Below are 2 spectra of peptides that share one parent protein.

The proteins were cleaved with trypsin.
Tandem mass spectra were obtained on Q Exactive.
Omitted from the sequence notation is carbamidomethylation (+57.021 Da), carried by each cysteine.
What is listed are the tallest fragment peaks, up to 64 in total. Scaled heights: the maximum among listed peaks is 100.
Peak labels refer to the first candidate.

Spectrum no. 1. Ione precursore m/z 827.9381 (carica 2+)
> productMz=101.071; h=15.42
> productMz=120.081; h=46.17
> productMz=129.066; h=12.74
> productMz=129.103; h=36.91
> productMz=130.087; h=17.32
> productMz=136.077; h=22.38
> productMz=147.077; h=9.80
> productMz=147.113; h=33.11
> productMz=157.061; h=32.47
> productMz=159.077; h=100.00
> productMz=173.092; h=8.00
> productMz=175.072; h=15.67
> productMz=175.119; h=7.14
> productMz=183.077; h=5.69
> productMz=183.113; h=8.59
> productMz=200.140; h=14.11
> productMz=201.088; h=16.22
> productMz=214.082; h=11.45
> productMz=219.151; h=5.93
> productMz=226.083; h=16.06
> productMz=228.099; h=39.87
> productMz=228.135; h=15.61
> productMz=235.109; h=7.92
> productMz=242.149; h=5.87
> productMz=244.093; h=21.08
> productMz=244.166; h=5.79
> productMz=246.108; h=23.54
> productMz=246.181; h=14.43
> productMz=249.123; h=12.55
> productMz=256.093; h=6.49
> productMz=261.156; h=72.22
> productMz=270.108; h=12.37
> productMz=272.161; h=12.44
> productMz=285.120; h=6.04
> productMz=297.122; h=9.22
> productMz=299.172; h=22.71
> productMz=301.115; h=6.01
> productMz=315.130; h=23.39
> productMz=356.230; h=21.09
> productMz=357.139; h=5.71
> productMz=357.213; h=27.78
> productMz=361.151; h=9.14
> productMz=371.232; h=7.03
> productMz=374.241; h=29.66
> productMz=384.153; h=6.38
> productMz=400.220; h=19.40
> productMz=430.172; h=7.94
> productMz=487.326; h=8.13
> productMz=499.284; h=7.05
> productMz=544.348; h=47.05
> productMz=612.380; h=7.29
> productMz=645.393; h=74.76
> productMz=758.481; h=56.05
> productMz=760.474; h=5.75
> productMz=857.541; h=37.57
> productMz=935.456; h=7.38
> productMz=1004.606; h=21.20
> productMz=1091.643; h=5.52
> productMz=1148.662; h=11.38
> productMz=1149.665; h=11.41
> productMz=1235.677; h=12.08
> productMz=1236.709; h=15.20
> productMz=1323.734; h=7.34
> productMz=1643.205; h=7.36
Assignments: y1 +K = 147.113 | y2 +V = 246.181 | y3 +Q = 374.241 | y4 +I = 487.326 | y5 +G = 544.348 | y6 +T = 645.393 | y7 +I = 758.481 | y8 +V = 857.541 | y9 +F = 1004.606 | y10 +S = 1091.643 | y11 +G = 1148.662 | y12 +S = 1235.677 | b2 +SA = 159.077 | b3 +S = 246.108 | y1-H2O = 129.103 | y1-NH3 = 130.087 | y3-H2O = 356.230 | y3-NH3 = 357.213 | b3-H2O = 228.099 | b4-H2O = 315.130 | int(SS-CO) = 147.077 | int(SS-H2O) = 157.061 | int(SS) = 175.072 | int(QV-CO) = 200.140 | int(QV) = 228.135 | int(SF) = 235.109 | int(IQ) = 242.149 | int(ITG) = 272.161 | int(GIQ) = 299.172 | int(VITG) = 371.232 | int(TGIQ) = 400.220 | immonium Q = 101.071 | immonium F = 120.081 | y11+i = 1149.665
Proposed peptide: SASSSSGSFVITGIQVK (99%)

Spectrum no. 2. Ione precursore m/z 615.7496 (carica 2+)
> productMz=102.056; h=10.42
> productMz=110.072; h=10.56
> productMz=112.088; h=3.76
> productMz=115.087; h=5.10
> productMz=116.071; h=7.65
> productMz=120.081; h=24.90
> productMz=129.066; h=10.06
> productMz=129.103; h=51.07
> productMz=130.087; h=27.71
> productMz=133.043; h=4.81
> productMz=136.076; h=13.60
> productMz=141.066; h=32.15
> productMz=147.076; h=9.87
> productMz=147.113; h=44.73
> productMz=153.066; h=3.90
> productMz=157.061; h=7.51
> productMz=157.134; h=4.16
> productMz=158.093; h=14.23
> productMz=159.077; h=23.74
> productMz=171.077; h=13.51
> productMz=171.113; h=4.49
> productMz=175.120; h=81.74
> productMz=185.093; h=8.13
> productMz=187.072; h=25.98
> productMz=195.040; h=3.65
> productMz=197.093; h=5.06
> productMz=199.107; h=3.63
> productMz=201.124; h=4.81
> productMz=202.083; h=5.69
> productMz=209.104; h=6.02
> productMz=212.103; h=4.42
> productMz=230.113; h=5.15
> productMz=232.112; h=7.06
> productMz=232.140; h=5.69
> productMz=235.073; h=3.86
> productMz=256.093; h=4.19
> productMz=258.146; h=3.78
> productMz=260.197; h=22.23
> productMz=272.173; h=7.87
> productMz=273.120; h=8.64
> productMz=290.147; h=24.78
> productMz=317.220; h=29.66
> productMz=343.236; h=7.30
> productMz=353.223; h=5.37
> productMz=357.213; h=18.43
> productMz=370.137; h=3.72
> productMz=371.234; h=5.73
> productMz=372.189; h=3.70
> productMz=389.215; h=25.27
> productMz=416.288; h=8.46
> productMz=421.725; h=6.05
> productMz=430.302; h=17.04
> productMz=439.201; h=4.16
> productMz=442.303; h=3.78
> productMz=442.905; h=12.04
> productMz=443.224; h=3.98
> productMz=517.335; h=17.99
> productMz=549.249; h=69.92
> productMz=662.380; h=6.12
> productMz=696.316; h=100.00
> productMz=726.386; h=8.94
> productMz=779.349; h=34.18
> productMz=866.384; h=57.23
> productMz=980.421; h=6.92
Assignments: y1 +R = 175.120 | y2 +D = 290.147 | y3 +V = 389.215 | y4 +C = 549.249 | y5 +F = 696.316 | b2 +AD = 187.072 | y1-NH3 = 158.093 | y3-NH3 = 372.189 | y6-CH4SO = 779.349 | y7-CH4SO = 866.384 | b4-H2O = 370.137 | a2 = 159.077 | a3 = 273.120 | immonium R-NH3 = 112.088 | immonium F = 120.081 | immonium C(cam) = 133.043
Proposed peptide: ADNSM(ox)FCVDR (99%)

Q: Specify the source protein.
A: Ig-like domain-containing protein (HMPREF9195_00510, A0AA87TFS6, Treponema medium).

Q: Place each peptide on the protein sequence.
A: SASSSSGSFVITGIQVK (39-55), ADNSMFCVDR (478-487).

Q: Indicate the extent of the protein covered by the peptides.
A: Coverage by residue: 27 of 1146 (2%).